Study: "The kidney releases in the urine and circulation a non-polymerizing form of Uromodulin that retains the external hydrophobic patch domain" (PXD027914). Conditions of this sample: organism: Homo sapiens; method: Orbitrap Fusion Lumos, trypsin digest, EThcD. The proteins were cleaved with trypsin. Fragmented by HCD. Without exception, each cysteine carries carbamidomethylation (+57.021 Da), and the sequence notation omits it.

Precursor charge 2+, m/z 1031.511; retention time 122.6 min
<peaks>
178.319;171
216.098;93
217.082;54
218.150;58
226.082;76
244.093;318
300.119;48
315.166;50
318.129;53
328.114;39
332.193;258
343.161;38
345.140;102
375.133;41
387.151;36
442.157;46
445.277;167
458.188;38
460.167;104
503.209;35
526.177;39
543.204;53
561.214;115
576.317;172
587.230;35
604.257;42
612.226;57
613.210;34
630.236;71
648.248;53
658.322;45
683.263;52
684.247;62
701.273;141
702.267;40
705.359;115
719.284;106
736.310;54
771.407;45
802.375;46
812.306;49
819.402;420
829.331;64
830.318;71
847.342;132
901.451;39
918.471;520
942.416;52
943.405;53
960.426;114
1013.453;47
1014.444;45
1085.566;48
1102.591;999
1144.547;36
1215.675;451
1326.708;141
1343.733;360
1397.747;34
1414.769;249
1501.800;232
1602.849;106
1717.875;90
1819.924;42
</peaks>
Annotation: 216.098 is a2; 217.082 is internal-TD; 218.150 is y2; 226.082 is b2-H2O; 244.093 is b2; 300.119 is internal-TDT-H2O; 315.166 is y3-NH3; 318.129 is internal-TDT; 328.114 is b3-NH3; 332.193 is y3; 343.161 is internal-VNE; 345.140 is b3; 375.133 is internal-NEM; 442.157 is b4-H2O; 445.277 is y4; 460.167 is b4; 543.204 is b5-H2O; 561.214 is b5; 576.317 is y5; 630.236 is b6-H2O; 648.248 is b6; 701.273 is b7-H2O; 705.359 is y6; 719.284 is b7; 802.375 is y7-NH3; 819.402 is y7; 829.331 is b8-H2O; 830.318 is b8-NH3; 847.342 is b8; 901.451 is y8-NH3; 918.471 is y8; 942.416 is b9-H2O; 943.405 is b9-NH3; 960.426 is b9; 1013.453 is b10-H2O; 1014.444 is b10-NH3; 1085.566 is y10-NH3; 1102.591 is y10; 1144.547 is b11; 1215.675 is y11; 1326.708 is y12-NH3; 1343.733 is y12; 1397.747 is y13-NH3; 1414.769 is y13; 1501.800 is y14; 1602.849 is y15; 1717.875 is y16
Peptide call: NETDTSAQIAIVNEMINAK (99%)
Modifications: none
Theoretical neutral mass: 2061.0048 Da
Matched intensity: 88%
Bond coverage: 15 of 18
Observed mass: 2061.007 Da
Order not shown by the fragments: N1-E2, A10-I11, A18-K19